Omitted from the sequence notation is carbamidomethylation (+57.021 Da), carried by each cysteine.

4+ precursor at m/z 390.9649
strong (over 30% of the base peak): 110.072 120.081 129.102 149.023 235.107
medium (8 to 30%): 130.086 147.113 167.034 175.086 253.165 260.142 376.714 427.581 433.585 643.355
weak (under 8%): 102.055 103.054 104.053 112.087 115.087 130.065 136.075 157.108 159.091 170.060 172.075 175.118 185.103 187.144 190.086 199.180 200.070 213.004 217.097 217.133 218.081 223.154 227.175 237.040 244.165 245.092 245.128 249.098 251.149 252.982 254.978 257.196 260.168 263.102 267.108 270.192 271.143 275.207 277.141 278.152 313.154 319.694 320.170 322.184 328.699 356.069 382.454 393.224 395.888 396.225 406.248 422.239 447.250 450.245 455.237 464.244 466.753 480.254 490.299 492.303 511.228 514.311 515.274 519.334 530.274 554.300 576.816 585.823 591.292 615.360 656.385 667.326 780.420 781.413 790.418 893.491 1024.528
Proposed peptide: DFLRPFEHIMKK
Estimated probability: 99%
Not ruled out: nothing close
Monoisotopic mass: 1559.8283 Da
Mass error: +1.4 ppm
Order not shown by the fragments: D1-F2
Labelled peaks: 147.11 [y1], 275.21 [y2], 406.25 [y3], 519.33 [y4], 260.17 [y4 2+], 656.39 [y5], 328.70 [y5 2+], 393.22 [y6 2+], 466.75 [y7 2+], 515.27 [y8 2+], 395.89 [y9 3+], 433.59 [y10 3+], 263.10 [b2], 129.10 [y1-H2O], 130.09 [y1-NH3], 257.20 [y2-H2O], 245.09 [b2-H2O], 235.11 [a2], 511.23 [int PFEH], 514.31 [int FLRP], 530.27 [int RPFE], 102.06 [imm. E], 104.05 [imm. M], 110.07 [imm. H], 112.09 [imm. R-NH3], 120.08 [imm. F], 396.23 [y9 3+ iso1]

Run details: Sample species: Homo sapiens. Sample details: material: ejaculated spermatozoa. Enzyme used for proteolysis: trypsin. The peptide ions were fragmented by HCD.